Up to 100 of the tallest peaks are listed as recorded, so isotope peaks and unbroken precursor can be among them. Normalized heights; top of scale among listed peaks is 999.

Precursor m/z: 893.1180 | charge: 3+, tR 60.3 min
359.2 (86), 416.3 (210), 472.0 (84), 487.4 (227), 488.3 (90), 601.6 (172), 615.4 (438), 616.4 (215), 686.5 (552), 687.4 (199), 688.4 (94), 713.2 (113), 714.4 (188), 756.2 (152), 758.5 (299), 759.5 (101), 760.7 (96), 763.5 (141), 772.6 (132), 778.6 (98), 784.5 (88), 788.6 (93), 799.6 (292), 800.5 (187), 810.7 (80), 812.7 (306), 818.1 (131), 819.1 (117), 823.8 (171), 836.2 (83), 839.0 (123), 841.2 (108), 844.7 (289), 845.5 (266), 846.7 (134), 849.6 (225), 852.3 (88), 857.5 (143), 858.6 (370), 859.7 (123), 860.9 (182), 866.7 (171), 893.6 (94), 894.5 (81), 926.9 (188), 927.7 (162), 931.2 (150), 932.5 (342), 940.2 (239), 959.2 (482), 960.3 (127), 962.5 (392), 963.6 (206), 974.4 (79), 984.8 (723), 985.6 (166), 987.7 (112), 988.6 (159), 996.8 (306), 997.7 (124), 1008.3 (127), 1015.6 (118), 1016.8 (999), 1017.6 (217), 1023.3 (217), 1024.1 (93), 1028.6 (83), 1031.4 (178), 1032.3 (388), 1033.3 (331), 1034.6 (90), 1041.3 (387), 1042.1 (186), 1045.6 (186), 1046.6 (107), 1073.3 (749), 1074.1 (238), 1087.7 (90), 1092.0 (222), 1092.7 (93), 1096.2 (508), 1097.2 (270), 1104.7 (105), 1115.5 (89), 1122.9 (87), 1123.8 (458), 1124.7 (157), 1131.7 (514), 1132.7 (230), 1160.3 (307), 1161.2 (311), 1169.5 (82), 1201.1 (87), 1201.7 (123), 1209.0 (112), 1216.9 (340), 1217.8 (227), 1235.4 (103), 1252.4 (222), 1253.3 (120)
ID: GGTLSMPKDEAANGLMAAYLAQAGLAR, probability 0.99
Formula: C114H189N33O37S2; Mass error: -1.6 ppm; Backbone bonds with an ion: 10 of 26; Protein's organism: Homo sapiens
Matched peaks: 359.2 y3, 487.4 y5, 615.4 y6, 686.5 y7, 799.6 y8, 962.5 y9, 1104.7 y11, 772.6 b8, 858.6 b18++, 940.2 b19++, 996.8 b20++, 1032.3 b21++, 1096.2 b22++, 1160.3 b24++, 1216.9 b25++, 1252.4 b26++, 416.3 y4 or b5, 1087.7 b11 or y11-NH3, 1131.7 y22++ or b23++, 488.3 y5 M+1, 616.4 y6 M+1, 687.4 y7 M+1, 800.5 y8 M+1, 963.6 y9 M+1

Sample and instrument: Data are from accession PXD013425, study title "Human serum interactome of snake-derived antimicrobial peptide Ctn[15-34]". The sample comes from Homo sapiens. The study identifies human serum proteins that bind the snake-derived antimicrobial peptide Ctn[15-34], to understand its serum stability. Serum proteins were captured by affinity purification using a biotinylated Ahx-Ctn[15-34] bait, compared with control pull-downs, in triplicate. Conditions of this sample: material: serum; extract: affinity purification. Proteolysis was carried out with trypsin. These are CID spectra acquired on LTQ Orbitrap Velos. Fragment tolerance: 0.5 m/z.